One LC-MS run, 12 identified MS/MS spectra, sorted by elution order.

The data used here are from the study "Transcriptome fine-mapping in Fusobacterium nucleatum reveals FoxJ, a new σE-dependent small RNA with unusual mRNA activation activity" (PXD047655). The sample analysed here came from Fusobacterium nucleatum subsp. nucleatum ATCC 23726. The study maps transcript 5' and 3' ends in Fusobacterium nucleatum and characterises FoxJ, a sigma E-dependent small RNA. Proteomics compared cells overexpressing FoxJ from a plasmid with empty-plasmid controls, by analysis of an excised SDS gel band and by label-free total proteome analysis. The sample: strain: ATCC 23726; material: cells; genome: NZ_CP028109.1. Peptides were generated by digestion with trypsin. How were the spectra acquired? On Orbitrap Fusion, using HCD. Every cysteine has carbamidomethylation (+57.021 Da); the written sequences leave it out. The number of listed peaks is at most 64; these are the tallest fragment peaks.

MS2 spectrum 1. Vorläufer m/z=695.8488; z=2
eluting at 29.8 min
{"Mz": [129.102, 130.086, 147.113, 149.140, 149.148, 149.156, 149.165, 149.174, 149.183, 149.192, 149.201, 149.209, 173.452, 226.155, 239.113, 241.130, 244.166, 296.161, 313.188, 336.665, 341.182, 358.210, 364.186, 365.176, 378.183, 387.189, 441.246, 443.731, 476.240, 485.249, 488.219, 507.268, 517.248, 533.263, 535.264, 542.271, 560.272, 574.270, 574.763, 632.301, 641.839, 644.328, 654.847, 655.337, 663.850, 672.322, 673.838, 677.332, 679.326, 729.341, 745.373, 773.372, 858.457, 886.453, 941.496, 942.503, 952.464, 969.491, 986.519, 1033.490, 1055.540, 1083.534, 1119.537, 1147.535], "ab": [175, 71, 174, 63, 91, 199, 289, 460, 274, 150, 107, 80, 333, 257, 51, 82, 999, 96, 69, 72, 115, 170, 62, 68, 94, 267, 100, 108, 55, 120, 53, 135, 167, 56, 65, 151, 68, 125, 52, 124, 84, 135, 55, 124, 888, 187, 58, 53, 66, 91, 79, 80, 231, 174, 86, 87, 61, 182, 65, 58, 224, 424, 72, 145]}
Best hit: TRNYHTLM[Oxidation]NPK
Probability: 99%
Mass error: +0.5 ppm
Cleavages seen: 7 of 10
Protein: Major outer membrane protein (HMPREF0397_1003, D5RCR8)
Residues: 112-122
Organism: Fusobacterium nucleatum
Assignments:
129.10 y1-H2O
130.09 y1-NH3
147.11 y1
226.16 y2-H2O
241.13 b2-NH3
244.17 y2
336.67 b5++
341.18 y3-NH3
358.21 y3
378.18 b6-H2O++
387.19 b6++
441.25 y4-CH4SO
443.73 b7++
488.22 y4-NH3
507.27 a4
517.25 b8++
535.26 b4
574.27 b9++
644.33 a5
663.85 prec-CH4SO++
672.32 b5
745.37 a6
773.37 b6
858.46 a7
886.45 b7
969.49 b8-CH4SO
1033.49 b8
1083.53 b9-CH4SO
1119.54 a9
1147.54 b9

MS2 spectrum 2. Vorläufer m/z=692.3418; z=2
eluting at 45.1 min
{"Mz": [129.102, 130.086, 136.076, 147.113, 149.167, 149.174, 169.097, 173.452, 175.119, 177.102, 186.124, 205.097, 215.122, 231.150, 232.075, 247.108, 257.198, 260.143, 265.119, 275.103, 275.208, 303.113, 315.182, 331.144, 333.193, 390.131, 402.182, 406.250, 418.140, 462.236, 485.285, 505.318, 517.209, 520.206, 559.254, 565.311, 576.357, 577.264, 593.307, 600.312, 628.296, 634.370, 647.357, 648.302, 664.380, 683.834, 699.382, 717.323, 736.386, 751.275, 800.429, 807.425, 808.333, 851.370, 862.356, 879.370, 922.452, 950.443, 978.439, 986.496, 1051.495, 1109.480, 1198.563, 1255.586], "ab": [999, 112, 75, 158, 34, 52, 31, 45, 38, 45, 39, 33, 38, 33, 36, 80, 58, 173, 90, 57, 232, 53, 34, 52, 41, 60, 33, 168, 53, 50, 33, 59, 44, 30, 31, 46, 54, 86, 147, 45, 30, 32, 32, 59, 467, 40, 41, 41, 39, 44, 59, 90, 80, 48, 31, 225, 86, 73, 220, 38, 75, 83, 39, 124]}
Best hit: KGFEDACAVMKK
Probability: 99%
Mass error: +0.3 ppm
Cleavages seen: 11 of 11
Protein: L-lactate dehydrogenase (ldh, Q8RED8)
Residues: 296-307
Organism: Fusobacterium nucleatum
Assignments:
129.10 y1-H2O
130.09 y1-NH3
147.11 y1
169.10 b2-NH3
177.10 internal GF-CO
186.12 b2
205.10 internal GF
232.08 internal AC
257.20 y2-H2O
260.14 internal MK
275.21 y2
303.11 internal ACA
315.18 b3-H2O
331.14 internal CAV
333.19 b3
402.18 internal ACAV
406.25 y3
418.14 internal DACA
462.24 b4
505.32 y4
559.25 b5-H2O
576.36 y5
577.26 b5
628.30 y11++
648.30 b6
683.83 prec-NH3++
736.39 y6
807.43 y7
808.33 b7
851.37 a8
879.37 b8
922.45 y8
950.44 a9
978.44 b9
1051.50 y9
1109.48 b10
1198.56 y10
1255.59 y11

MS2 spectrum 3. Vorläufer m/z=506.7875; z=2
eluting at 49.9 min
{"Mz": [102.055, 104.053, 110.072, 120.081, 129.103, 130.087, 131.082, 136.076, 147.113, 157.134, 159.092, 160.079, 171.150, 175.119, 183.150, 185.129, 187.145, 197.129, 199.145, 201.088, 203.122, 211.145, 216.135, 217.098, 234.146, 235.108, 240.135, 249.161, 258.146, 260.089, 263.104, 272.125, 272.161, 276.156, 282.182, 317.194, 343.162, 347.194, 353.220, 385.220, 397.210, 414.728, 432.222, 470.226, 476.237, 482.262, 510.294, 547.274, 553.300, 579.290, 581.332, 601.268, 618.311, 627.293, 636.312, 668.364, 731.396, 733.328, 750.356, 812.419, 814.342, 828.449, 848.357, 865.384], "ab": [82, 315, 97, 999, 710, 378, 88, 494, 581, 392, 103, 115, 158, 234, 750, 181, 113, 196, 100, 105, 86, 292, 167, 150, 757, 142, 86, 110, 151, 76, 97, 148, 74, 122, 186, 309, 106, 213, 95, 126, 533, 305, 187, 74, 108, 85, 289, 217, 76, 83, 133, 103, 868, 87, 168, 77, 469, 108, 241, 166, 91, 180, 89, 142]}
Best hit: LAPLAAEAEK
Probability: 99%
Mass error: +0.4 ppm
Cleavages seen: 8 of 9
Protein: Aminotransferase (aspC, D5RCE4)
Residues: 18-27
Organism: Fusobacterium nucleatum
Assignments:
102.06 immonium E
129.10 y1-H2O
130.09 y1-NH3
147.11 y1
157.13 a2
185.13 b2
258.15 y2-H2O
272.13 internal AAE
276.16 y2
282.18 b3
343.16 internal AAEA
347.19 y3
353.22 internal APLA
414.73 y8++
476.24 y4
482.26 internal PLAAE
547.27 y5
553.30 internal PLAAEA
618.31 y6
731.40 y7
828.45 y8
Probable co-eluting peptide: FDNGFDAAR (2+, m/z 506.73): y1 175.12, b2 263.10, y3 317.19, y4 432.22, y5 579.29, y6 636.31, y7 750.36, y8 865.38

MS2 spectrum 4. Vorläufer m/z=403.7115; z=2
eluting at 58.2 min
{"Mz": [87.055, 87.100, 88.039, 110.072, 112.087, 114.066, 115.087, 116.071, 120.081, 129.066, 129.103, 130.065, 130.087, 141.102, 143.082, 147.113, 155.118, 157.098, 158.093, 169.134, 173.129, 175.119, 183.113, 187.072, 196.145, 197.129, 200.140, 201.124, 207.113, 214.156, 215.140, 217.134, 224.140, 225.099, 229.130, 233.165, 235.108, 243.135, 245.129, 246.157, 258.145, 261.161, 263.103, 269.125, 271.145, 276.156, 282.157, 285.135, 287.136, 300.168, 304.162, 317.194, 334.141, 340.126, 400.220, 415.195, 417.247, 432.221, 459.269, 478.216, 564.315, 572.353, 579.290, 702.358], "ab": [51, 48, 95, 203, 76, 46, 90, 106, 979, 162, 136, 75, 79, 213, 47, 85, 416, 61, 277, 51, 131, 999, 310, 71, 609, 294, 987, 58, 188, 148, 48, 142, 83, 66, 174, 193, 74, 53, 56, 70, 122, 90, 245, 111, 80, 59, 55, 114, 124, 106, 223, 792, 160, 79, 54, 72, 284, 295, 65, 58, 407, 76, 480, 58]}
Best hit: NIFDAAR
Probability: 99%
Mass error: +0.2 ppm
Cleavages seen: 5 of 6
Protein: Glucokinase (HMPREF0397_1096, D5RD11)
Residues: 222-228
Organism: Fusobacterium nucleatum
Assignments:
87.06 a1
88.04 immonium D
112.09 immonium R-NH3
115.09 internal AA-CO
120.08 immonium F
143.08 internal AA
158.09 y1-NH3
175.12 y1
187.07 internal DA
200.14 a2
229.13 y2-NH3
233.17 internal IF-CO
235.11 internal FD-CO
246.16 y2
261.16 internal IF
263.10 internal FD
300.17 y3-NH3
317.19 y3
334.14 internal FDA
415.20 y4-NH3
432.22 y4
579.29 y5

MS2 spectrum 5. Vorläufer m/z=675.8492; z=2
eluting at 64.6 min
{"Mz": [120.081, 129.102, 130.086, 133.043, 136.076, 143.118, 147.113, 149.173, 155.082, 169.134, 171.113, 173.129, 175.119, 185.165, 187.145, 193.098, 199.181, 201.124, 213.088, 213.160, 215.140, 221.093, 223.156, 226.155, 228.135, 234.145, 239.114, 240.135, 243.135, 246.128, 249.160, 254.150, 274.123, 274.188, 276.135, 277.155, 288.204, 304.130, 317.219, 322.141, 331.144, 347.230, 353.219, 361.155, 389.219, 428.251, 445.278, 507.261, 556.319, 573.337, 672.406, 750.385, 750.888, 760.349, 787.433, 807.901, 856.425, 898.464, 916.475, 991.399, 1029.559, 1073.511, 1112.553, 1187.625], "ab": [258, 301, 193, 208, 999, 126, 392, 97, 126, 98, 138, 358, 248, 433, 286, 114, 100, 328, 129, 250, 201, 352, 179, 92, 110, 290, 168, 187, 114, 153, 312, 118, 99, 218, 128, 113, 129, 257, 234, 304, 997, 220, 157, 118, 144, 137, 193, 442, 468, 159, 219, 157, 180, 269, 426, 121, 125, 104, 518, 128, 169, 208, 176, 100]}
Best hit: YGTLEDVQQGIK
Probability: 99%
Mass error: +0.9 ppm
Cleavages seen: 10 of 11
Protein: Periplasmic binding protein (HMPREF0397_0124, D5RA89)
Residues: 137-148
Organism: Fusobacterium nucleatum
Assignments:
129.10 y1-H2O
130.09 y1-NH3
136.08 immonium Y
147.11 y1
193.10 a2
221.09 b2
304.13 b3-H2O
317.22 y3
322.14 b3
428.25 y4-NH3
445.28 y4
573.34 y5
672.41 y6
760.35 b7-H2O
787.43 y7
898.46 y8-H2O
916.48 y8
1029.56 y9
1187.63 y11

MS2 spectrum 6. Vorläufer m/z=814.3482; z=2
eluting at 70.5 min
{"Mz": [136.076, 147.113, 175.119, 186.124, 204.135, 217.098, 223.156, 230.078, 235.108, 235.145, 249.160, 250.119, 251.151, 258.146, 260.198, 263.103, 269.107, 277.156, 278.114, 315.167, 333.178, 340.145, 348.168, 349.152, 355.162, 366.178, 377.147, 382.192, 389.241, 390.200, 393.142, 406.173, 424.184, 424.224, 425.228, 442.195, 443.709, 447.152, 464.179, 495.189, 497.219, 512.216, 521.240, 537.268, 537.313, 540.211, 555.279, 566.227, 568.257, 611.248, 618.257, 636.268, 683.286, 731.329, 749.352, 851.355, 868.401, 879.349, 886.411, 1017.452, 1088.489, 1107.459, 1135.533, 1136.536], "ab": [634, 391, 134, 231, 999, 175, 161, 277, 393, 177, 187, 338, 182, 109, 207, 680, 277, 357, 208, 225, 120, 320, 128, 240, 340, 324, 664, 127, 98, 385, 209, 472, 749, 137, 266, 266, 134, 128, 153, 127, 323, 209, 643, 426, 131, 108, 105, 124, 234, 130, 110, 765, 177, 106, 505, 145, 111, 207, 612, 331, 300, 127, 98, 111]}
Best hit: FDNYAMHIDMGEGK
Probability: 99%
Mass error: +0.7 ppm
Cleavages seen: 12 of 13
Protein: Putative dipeptidase (pepD2, D5RFX7)
Residues: 62-75
Organism: Fusobacterium nucleatum
Assignments:
136.08 immonium Y
147.11 y1
186.12 y2-H2O
204.14 y2
223.16 internal HI-CO
230.08 internal DN
235.11 a2
250.12 internal NY-CO
251.15 internal HI
263.10 b2
269.11 internal MH
278.11 internal NY
315.17 y3-H2O
333.18 y3
340.15 internal AMH
349.15 a3
366.18 y7-H2O++
377.15 b3
382.19 internal MHI
390.20 y4
393.14 internal DNY
443.71 y8++
464.18 internal DNYA
497.22 internal MHID
512.22 a4
521.24 y5
540.21 b4
611.25 b5
618.26 y6-H2O
636.27 y6
749.35 y7
851.36 a7
868.40 y8-H2O
879.35 b7
886.41 y8
1017.45 y9
1088.49 y10
1107.46 b9

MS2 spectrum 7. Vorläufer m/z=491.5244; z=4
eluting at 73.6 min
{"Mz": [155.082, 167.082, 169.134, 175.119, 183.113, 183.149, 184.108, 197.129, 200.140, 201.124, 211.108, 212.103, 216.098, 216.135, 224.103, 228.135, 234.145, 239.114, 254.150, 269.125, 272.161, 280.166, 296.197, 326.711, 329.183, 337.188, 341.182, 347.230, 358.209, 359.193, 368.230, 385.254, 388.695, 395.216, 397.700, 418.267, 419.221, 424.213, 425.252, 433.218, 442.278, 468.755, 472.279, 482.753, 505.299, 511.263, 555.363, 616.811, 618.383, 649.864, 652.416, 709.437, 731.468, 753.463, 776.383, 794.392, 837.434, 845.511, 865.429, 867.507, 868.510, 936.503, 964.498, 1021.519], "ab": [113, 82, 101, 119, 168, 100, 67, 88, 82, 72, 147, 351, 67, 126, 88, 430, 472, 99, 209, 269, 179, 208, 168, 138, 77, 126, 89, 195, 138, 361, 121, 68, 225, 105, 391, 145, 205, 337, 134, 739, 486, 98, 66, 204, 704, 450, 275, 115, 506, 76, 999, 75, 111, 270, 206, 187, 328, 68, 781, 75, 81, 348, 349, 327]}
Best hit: THRPTGGSAVGPNIISALSK
Probability: 99%
Mass error: +1.9 ppm
Cleavages seen: 13 of 19
Protein: Urocanate reductase (HMPREF0397_1462, D5RE27)
Residues: 251-270
Organism: Fusobacterium nucleatum
Assignments:
155.08 internal GP
184.11 internal PN-CO
200.14 internal NI-CO
201.12 y4-NH3++
212.10 internal PN
216.10 internal TGG
216.14 y2-H2O
228.14 internal NI
234.15 y2
239.11 b2
254.15 internal VGP
269.13 internal GPN
272.16 internal ISA
347.23 y3
359.19 internal SALS
388.70 b8-H2O++
395.22 b3
397.70 b8++
418.27 y4
424.21 b9-H2O++
433.22 b9++
482.75 b10++
505.30 y5
511.26 b11++
616.81 b13++
618.38 y6
731.47 y7
776.38 b8-H2O
794.39 b8
837.43 a9
845.51 y8
865.43 b9
936.50 a10
964.50 b10
1021.52 b11

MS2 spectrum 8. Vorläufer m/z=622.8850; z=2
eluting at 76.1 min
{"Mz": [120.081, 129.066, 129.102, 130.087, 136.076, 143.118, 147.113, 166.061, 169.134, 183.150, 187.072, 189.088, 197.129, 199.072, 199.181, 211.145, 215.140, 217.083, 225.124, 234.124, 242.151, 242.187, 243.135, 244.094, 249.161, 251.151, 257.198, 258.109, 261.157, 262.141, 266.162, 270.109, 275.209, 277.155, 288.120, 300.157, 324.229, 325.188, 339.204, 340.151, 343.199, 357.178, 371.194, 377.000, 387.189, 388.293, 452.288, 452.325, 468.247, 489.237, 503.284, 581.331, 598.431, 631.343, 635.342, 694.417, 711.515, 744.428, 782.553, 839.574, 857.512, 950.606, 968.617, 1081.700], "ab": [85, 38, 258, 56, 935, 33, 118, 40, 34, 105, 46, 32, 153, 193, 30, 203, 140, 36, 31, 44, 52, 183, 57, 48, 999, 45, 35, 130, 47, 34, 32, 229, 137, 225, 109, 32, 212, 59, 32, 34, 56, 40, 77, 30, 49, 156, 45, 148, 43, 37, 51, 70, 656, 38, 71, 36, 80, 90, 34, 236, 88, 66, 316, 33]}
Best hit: YLEGAIPILKK
Probability: 99%
Mass error: +1.2 ppm
Cleavages seen: 9 of 10
Protein: Polysaccharide chain length determinant N-terminal domain-containing protein (HMPREF0397_1961, D5RFH6)
Residues: 203-213
Organism: Fusobacterium nucleatum
Assignments:
129.07 internal GA
129.10 y1-H2O
130.09 y1-NH3
136.08 immonium Y
147.11 y1
183.15 internal IP-CO
187.07 internal EG
211.15 internal IP
215.14 internal LE-CO
225.12 internal LE-H2O
242.15 internal GAI
242.19 internal LK
243.14 internal LE
249.16 a2
257.20 y2-H2O
258.11 internal EGA
275.21 y2
277.16 b2
300.16 internal LEG
324.23 internal IPI
339.20 internal GAIP
371.19 internal LEGA
388.29 y3
452.33 internal PILK
598.43 y5
711.52 y6
782.55 y7
839.57 y8
950.61 y9-H2O
968.62 y9
1081.70 y10
Probable co-eluting peptide: DTAVILQDQLK (2+, m/z 622.35): b2 217.08, b3 288.12, b4 387.19, y4 503.28, y5 631.34, y6 744.43, y7 857.51

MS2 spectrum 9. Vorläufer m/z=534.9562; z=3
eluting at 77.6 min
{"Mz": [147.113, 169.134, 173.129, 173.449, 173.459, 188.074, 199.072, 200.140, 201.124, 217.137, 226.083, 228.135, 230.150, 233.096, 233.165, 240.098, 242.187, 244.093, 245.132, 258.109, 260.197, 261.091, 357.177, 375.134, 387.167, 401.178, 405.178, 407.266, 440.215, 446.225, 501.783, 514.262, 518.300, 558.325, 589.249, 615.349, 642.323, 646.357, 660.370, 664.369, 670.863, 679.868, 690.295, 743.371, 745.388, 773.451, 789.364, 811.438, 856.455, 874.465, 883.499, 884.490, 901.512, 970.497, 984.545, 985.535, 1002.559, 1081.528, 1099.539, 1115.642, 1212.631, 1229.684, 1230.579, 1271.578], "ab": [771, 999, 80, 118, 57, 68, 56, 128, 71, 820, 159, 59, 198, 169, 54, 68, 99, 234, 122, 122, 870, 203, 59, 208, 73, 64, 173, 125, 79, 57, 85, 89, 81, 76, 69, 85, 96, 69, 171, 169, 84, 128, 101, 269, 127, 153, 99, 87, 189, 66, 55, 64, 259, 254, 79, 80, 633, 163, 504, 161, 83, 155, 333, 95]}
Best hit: IMENLTQIREDIK
Probability: 99%
Mass error: +1.3 ppm
Cleavages seen: 10 of 12
Protein: Bacterial extracellular solute-binding protein, family 7 (HMPREF0397_0438, D5RB53)
Residues: 332-344
Organism: Fusobacterium nucleatum
Assignments:
147.11 y1
200.14 internal NL-CO
217.14 a2
226.08 internal EN-H2O
228.14 internal NL
233.10 internal ME-CO
242.19 y2-H2O
244.09 internal EN
245.13 b2
260.20 y2
261.09 internal ME
357.18 internal ENL
375.13 internal MEN
401.18 internal RED
501.78 y8++
514.26 internal IRED
558.33 y9++
615.35 y10++
660.37 y5
670.86 y11-H2O++
679.87 y11++
745.39 y12++
773.45 y6
883.50 y7-H2O
884.49 y7-NH3
901.51 y7
984.55 y8-H2O
985.54 y8-NH3
1002.56 y8
1115.64 y9
1229.68 y10
Probable co-eluting peptide: VTKTDEDFEQFIK (3+, m/z 533.93): b2 201.12, y3 407.27, y5 664.37, b7 789.36, y6 811.44, y10 1271.58

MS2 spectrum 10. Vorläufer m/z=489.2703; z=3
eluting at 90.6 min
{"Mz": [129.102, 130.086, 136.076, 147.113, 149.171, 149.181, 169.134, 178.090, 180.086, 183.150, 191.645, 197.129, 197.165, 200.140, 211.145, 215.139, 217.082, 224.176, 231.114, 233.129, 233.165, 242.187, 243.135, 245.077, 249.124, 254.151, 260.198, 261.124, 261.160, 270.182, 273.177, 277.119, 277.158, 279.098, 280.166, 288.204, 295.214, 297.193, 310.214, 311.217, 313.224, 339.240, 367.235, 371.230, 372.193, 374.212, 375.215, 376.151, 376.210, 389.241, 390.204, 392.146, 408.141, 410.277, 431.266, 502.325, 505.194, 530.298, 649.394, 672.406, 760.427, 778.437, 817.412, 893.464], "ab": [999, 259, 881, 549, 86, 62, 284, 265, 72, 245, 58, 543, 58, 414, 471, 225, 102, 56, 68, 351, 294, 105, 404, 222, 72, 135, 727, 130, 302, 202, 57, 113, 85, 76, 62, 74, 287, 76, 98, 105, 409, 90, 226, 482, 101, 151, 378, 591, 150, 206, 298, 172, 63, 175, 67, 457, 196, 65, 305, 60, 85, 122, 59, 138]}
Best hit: AKIPYDEFLEIK
Probability: 99%
Mass error: +1.8 ppm
Cleavages seen: 10 of 11
Protein: Alcohol dehydrogenase, iron-dependent (HMPREF0397_0443, D5RB58)
Residues: 56-67
Organism: Fusobacterium nucleatum
Assignments:
129.10 y1-H2O
130.09 y1-NH3
136.08 immonium Y
147.11 y1
183.15 internal IP-CO
197.13 b4-NH3++
200.14 b2
211.15 internal IP
215.14 internal LE-CO
217.08 internal DE-CO
233.13 internal PY-CO
233.17 internal FL-CO
242.19 y2-H2O
243.14 internal LE
245.08 internal DE
249.12 internal EF-CO
260.20 y2
261.12 internal PY
261.16 internal FL
277.12 internal EF
279.10 internal YD
295.21 b3-H2O
313.22 b3
339.24 internal KIP
371.23 y3-H2O
372.19 internal EFL-H2O
374.21 internal IPY
376.15 internal PYD
389.24 y3
390.20 internal EFL
392.15 internal DEF
408.14 internal YDE
410.28 b4
502.33 y4
505.19 internal PYDE
649.39 y5
760.43 y6-H2O
778.44 y6
817.41 b7
893.46 y7

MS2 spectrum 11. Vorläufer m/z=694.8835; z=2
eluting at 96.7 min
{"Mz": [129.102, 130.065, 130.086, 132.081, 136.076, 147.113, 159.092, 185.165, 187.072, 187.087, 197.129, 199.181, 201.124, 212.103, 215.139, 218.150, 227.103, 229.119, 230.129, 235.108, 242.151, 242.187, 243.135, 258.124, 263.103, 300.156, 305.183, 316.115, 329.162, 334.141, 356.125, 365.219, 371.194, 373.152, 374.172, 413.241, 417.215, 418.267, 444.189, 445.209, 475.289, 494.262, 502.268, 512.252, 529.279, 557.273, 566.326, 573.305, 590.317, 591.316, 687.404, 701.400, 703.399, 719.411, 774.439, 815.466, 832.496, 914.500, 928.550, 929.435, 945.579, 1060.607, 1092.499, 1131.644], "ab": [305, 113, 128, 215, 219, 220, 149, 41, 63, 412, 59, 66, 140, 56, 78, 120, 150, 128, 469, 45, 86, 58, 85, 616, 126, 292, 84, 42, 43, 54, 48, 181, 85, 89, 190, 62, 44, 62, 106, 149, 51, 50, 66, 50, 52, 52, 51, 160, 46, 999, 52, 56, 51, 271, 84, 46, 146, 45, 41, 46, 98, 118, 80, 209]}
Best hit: AWADLLKPEFAK
Probability: 99%
Mass error: +1.8 ppm
Cleavages seen: 10 of 11
Protein: DUF1858 domain-containing protein (HMPREF0397_1696, D5RER1)
Residues: 218-229
Organism: Fusobacterium nucleatum
Assignments:
129.10 y1-H2O
130.09 y1-NH3
147.11 y1
159.09 immonium W
187.07 internal AD
201.12 y2-NH3
218.15 y2
227.10 internal PE
229.12 internal DL
230.13 a2
242.19 internal LK
258.12 b2
300.16 internal ADL
329.16 b3
365.22 y3
373.15 internal WAD
374.17 internal PEF
413.24 internal ADLL
444.19 b4
445.21 internal PEFA
494.26 y4
502.27 internal KPEF
529.28 a5
557.27 b5
566.33 y10++
573.31 y5-H2O
591.32 y5
701.40 y6-H2O
719.41 y6
815.47 y7-NH3
832.50 y7
928.55 y8-NH3
945.58 y8
1060.61 y9
1131.64 y10

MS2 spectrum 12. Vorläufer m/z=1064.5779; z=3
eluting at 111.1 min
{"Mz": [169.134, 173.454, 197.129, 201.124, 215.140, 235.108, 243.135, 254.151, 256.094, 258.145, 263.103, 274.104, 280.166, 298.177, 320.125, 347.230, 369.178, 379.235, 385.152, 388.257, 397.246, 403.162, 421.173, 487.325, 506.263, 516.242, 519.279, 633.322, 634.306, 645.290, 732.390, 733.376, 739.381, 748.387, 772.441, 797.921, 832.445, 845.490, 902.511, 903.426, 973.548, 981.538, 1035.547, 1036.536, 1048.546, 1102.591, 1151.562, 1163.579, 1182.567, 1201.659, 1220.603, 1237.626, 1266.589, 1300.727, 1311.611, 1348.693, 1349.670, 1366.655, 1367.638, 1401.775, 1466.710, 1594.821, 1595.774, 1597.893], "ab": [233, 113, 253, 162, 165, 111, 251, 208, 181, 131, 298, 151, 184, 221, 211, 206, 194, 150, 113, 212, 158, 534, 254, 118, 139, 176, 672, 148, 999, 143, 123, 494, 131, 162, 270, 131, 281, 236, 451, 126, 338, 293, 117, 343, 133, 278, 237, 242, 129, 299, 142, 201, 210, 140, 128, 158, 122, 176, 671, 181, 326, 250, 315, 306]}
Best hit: KIGMTQIFEDGKFVPVTVVEAGPNFVLQK
Probability: 99%
Mass error: +0.6 ppm
Cleavages seen: 16 of 28
Protein: Large ribosomal subunit protein uL3 (rplC, Q8RIF5)
Residues: 8-36
Organism: Fusobacterium nucleatum
Assignments:
258.15 y2-NH3
280.17 internal PVT-H2O
298.18 internal PVT
388.26 y3
397.25 internal VPVT
487.33 y4
739.38 b13-H2O++
748.39 b13++
772.44 b7
797.92 b14++
845.49 y7
902.51 y8
973.55 y9
1048.55 b9
1102.59 y10
1163.58 b10
1201.66 y11
1220.60 b11
1300.73 y12
1348.69 b12
1401.78 y13
1594.82 b14
1597.89 y15